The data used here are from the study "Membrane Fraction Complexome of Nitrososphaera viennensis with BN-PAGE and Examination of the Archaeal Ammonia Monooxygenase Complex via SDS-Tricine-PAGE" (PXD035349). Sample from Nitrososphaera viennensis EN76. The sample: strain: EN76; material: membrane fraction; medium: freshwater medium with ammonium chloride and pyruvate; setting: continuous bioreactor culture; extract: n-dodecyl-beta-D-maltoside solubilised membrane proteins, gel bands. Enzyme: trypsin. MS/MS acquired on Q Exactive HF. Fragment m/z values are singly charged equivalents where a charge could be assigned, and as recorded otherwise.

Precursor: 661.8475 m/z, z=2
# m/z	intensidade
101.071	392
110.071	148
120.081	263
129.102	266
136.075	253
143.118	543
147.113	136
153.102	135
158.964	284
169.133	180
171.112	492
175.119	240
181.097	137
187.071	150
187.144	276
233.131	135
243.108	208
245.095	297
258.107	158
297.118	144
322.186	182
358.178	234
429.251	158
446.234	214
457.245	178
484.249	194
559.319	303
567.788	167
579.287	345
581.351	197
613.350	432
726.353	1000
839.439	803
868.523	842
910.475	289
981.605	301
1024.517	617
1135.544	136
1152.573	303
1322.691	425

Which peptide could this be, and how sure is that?
AVQNAIFQEFR [99%]

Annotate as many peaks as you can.
726.353 -> y5+, 839.439 -> y6+, 1024.517 -> y8+, 143.118 -> a2+, 171.112 -> b2+, 101.071 -> imm(Q), 579.287 -> y4+, 1152.573 -> y9+, 910.475 -> y7+, 120.081 -> imm(F), 175.119 -> y1+, 243.108 -> int QN, 484.249 -> b5+, 322.186 -> y2+, 567.788 -> y9-H2O++, 258.107 -> int QE, 1135.544 -> y9-NH3+, 153.102 -> b2-H2O+

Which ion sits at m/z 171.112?
m/z: 171.112 | Ion: b2+ | Description: the first 2 residues (AV), charge 1+

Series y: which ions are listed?
y1, y2, y4, y5, y6, y7, y8 and y9.

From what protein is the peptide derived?
histidine kinase (NVIE_021310, A0A060HLN9), residues 101 to 111.